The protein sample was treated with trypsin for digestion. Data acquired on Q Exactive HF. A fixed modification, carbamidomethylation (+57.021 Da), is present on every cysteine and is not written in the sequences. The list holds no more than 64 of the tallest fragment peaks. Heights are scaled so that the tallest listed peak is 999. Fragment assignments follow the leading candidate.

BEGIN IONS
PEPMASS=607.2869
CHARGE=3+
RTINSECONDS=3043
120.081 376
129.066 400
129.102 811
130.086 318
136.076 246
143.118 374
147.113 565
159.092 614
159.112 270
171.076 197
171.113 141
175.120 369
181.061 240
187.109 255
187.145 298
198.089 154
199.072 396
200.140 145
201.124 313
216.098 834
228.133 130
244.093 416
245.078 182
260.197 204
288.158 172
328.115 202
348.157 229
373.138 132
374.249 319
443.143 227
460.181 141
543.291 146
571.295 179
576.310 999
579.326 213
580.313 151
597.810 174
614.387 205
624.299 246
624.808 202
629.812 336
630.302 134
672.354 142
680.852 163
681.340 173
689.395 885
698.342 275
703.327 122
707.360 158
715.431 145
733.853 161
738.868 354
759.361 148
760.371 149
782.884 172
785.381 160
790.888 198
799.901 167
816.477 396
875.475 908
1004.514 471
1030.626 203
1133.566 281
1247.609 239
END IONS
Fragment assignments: none made
Putative peptide: no reliable match